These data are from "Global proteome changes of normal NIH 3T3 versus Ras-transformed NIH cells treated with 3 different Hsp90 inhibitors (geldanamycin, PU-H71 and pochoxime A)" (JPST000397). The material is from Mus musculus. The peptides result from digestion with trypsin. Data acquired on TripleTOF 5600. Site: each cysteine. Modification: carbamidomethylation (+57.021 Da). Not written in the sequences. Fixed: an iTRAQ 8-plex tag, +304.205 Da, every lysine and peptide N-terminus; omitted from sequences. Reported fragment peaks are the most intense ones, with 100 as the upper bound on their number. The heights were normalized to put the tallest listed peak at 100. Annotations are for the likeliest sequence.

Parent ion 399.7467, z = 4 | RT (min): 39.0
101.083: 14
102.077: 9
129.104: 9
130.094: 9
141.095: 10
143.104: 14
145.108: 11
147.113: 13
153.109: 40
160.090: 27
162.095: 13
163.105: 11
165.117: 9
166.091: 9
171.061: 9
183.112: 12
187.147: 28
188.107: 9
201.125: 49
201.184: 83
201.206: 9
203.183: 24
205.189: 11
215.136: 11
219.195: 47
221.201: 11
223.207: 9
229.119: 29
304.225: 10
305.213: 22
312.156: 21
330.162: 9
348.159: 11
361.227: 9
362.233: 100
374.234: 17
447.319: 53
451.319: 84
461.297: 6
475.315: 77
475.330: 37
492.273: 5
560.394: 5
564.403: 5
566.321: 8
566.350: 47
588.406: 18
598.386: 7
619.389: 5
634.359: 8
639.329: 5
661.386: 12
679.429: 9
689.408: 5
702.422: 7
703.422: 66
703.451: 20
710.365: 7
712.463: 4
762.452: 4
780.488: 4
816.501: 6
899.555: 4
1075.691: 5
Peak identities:
y1	451.319
y2	566.350
y3	679.429
y4	780.488
b1	362.233
b2	475.315
b3	588.406
b4	703.422
b5	816.501
y4-H2O	762.452
b6-H2O	899.555
a2	447.319
intact tag	305.213
Peptide candidates:
1) GLIDLTLDK: 0.90
PTMs: only the fixed ones | Molecular formula: C58[13C]14H126N16[15N]2O21 | Bond coverage: 8 of 8 | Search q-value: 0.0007 | Source protein: Interferon-related developmental regulator 1 (Ifrd1, P19182) | Location: 84-92 | Protein's organism: Mus musculus | Residues whose order the peaks leave open: none